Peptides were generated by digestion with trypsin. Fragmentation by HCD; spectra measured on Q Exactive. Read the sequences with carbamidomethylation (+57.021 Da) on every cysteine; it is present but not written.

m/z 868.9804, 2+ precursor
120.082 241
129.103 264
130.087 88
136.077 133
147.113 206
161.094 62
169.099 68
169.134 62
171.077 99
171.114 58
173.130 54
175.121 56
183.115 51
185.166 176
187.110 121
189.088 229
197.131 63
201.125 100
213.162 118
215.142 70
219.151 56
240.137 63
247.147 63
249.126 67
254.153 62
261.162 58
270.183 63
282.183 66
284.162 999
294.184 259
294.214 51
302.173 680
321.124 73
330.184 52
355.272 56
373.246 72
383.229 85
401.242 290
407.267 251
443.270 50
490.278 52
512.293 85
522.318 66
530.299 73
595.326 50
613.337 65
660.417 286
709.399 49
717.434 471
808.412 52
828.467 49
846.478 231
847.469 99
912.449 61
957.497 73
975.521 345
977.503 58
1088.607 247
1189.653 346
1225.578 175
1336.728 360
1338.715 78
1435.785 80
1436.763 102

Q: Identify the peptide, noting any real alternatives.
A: {"TSIVFTLEEGPGVLFK": "99%"}

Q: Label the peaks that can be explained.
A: Imm-F = 120.08; y1-H2O = 129.10; y1-NH3 = 130.09; y1 = 147.11; a2 = 161.09; b2-H2O = 171.08; int(SI-CO) = 173.13; int(SI-H2O) = 183.12; int(IV-CO) = 185.17; b2 = 189.09; int(TL-H2O) = 197.13; int(SI) = 201.13; int(IV) = 213.16; int(TL) = 215.14; int(VF-CO) = 219.15; int(VF) = 247.15; int(FT) = 249.13; int(PGV) = 254.15; int(LF) = 261.16; int(GVL) = 270.18; b3-H2O = 284.16; y2 = 294.18; b3 = 302.17; a4 = 373.25; b4-H2O = 383.23; b4 = 401.24; y3 = 407.27; b5-H2O = 530.30; y11^2 = 595.33; y6 = 660.42; y13-H2O^2 = 709.40; y7 = 717.43; y8-H2O = 828.47; y8 = 846.48; y9 = 975.52; y10 = 1088.61; y11 = 1189.65; y12 = 1336.73; y13 = 1435.79